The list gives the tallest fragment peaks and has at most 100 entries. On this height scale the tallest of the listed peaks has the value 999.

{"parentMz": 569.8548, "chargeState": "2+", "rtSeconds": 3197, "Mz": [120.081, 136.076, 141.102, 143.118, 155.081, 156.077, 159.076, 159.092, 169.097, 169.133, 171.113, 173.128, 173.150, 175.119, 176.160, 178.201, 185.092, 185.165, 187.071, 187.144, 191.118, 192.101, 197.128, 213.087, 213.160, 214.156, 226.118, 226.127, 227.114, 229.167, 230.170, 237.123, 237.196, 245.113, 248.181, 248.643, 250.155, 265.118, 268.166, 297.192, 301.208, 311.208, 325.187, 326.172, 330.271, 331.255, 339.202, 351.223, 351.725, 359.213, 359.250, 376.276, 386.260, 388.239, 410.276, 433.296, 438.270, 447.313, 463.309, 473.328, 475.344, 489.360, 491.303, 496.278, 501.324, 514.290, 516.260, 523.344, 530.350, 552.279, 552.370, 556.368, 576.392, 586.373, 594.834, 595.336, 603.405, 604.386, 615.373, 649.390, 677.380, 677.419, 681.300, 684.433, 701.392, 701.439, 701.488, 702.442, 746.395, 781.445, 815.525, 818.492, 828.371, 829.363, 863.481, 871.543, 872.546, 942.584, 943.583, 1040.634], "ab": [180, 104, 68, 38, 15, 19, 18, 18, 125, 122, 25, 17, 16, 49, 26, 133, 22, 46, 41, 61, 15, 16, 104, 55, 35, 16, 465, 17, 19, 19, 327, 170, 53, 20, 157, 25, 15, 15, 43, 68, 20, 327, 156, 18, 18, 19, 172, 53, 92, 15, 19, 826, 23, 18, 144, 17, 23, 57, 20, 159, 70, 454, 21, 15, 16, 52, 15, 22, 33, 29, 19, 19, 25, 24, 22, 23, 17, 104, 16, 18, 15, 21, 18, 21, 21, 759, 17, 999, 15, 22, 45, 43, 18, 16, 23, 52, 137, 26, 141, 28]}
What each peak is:
376.276 → y1
701.439 → y4
226.118 → internal PAG
489.360 → y2
230.170 → cleaved tag
339.202 → internal PAGL
325.187 → b4
410.276 → a5
169.133 → a2
604.386 → y3
197.128 → b2
297.192 → a4
351.223 → y4(2+)
871.543 → y6
268.166 → b3
942.584 → y7
586.373 → y3-H2O
438.270 → b5
359.250 → y1-NH3
326.172 → internal LPD
250.155 → b3-H2O
Proposed peptide: VPAGLPDLK[TMT6plex]
Certainty: confident
Not ruled out: -
Mods: a TMT 6/10/11-plex tag on K9
Backbone bonds with an ion: 7 of 8
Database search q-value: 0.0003
Protein match: Biglycan (Bgn, P28653)
Protein positions: 293-301
Residues the ladder does not order: V1-P2

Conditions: organism=Mus musculus. Sample conditions: run type: fraction series; material: liver; genotype: Hlcs floxed; time: 24 h fasted; tmt mix: eGFP-injected control and iCre-injected Hlcs liver knockout; fraction: 13. Protease for the digest: trypsin. The measurements used Orbitrap Fusion Lumos as the mass spectrometer and HCD for fragmentation.